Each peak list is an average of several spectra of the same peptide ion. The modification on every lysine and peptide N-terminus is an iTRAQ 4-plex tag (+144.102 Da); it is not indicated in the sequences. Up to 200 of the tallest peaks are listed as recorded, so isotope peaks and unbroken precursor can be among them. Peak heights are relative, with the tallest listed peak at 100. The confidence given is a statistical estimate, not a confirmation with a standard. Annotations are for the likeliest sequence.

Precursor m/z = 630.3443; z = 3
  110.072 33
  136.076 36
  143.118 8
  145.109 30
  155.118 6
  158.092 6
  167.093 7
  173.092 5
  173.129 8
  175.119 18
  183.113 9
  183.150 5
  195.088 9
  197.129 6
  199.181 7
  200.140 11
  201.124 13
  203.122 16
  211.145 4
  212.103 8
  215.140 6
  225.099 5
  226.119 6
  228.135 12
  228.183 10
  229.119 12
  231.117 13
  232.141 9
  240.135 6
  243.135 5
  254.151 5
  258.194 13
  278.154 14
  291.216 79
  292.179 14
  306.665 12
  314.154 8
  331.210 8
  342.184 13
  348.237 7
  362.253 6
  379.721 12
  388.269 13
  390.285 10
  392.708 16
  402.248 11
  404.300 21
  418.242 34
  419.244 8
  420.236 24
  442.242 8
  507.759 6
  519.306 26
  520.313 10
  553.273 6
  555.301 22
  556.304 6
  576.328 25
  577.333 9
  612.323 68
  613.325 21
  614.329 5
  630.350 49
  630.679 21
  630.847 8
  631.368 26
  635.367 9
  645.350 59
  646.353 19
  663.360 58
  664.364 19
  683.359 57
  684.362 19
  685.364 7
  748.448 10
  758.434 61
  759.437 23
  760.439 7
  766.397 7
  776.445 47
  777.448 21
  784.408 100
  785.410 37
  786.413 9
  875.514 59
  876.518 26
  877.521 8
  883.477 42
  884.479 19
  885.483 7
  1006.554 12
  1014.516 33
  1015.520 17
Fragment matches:
- immonium H, 110.072
- cleaved tag, 145.109
- y1-17, 158.092
- internal-GH-28, 167.093
- internal-TA, 173.092
- internal-SL-28, 173.129
- y1, 175.119
- internal-SL-18, 183.113
- internal-GH, 195.088
- internal-QV-28, 200.140
- internal-SL, 201.124
- internal-VM-28, 203.122
- internal-HS, 225.099
- internal-QV, 228.135
- internal-VM, 231.117
- y2, 232.141
- y5(2+), 278.154
- b1, 292.179
- y6(2+), 306.665
- y3, 331.210
- y7(2+), 342.184
- y8(2+), 392.708
- y4, 418.242
- y4 isotope, 419.244
- b2, 420.236
- y9(2+), 442.242
- y10(2+), 507.759
- b3, 519.306
- b3 isotope, 520.313
- y5, 555.301
- y5 isotope, 556.304
- b4, 576.328
- b4 isotope, 577.333
- y6, 612.323
- y6 isotope, 613.325
- y6 2nd isotope, 614.329
- precursor(3+), 630.350
- precursor(3+) isotope, 630.679
- a5, 635.367
- b5-18, 645.350
- b5-18 isotope, 646.353
- b5, 663.360
- b5 isotope, 664.364
- y7, 683.359
- y7 isotope, 684.362
- y7 2nd isotope, 685.364
- a6, 748.448
- b6-18, 758.434
- b6-18 isotope, 759.437
- b6-18 2nd isotope, 760.439
- y8-18, 766.397
- b6, 776.445
- b6 isotope, 777.448
- y8, 784.408
- y8 isotope, 785.410
- y8 2nd isotope, 786.413
- b7, 875.514
- b7 isotope, 876.518
- b7 2nd isotope, 877.521
- y9, 883.477
- y9 isotope, 884.479
- y9 2nd isotope, 885.483
- b8, 1006.554
- y10, 1014.516
- y10 isotope, 1015.520
Rank 1: FQVGSLVMVTAGHSVGR 99%
Mods: only the fixed ones
Chemical formula: C80[13C]3H137N24[15N]O23S
Calculated monoisotopic mass: 1888.0111 Da
Bond coverage: 16 of 16
Order not fixed by the main ion series: none

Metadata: Origin (species): Plasmodium falciparum. Peptides were fragmented with HCD.